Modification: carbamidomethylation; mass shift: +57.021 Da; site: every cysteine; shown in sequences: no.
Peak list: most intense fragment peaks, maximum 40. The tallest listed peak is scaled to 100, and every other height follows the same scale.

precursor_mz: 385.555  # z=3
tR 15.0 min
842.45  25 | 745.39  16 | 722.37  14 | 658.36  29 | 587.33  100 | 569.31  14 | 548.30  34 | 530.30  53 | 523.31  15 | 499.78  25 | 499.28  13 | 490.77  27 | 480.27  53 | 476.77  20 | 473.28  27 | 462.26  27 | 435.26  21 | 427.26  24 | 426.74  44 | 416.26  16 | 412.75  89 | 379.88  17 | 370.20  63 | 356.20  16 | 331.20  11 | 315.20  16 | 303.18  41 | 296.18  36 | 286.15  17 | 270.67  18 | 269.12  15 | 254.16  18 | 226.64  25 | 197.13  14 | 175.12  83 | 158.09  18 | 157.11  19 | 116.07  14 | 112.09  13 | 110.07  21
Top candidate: RRPSAGGGLQR - secure
Modifications: none
Formula: C46H83N21O14
Matched intensity: 65%
Taxon: Homo sapiens
Marked peaks:
842.45  25 y9 | 745.39  16 y8 | 722.37  14 b8-NH3 | 658.36  29 y7 | 587.33  100 y6 | 569.31  14 unknown | 548.30  34 unknown | 530.30  53 y5 | 523.31  15 unknown | 499.78  25 y10(2+) | 499.28  13 unknown | 490.77  27 b10(2+) | 480.27  53 b4-NH3 | 476.77  20 unknown | 473.28  27 y4 | 462.26  27 unknown | 435.26  21 unknown | 427.26  24 unknown | 426.74  44 b9(2+) | 416.26  16 y3 | 412.75  89 unknown | 379.88  17 p-NH3(3+) | 370.20  63 b8(2+) | 356.20  16 unknown | 331.20  11 unknown | 315.20  16 unknown | 303.18  41 y2 | 296.18  36 b2-NH3 | 286.15  17 y2-NH3 | 270.67  18 unknown | 269.12  15 unknown | 254.16  18 int. RP | 226.64  25 unknown | 197.13  14 unknown | 175.12  83 y1 | 158.09  18 y1-NH3 | 157.11  19 b2(2+) | 116.07  14 unknown | 112.09  13 immonium R-NH3 | 110.07  21 unknown

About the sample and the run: Derived from Homo sapiens. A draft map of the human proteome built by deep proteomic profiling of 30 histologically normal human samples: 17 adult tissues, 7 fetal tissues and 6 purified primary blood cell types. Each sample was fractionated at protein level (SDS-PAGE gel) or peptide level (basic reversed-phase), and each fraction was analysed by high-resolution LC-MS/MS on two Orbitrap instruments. The enzyme used for digestion was trypsin. The spectra were recorded with HCD fragmentation.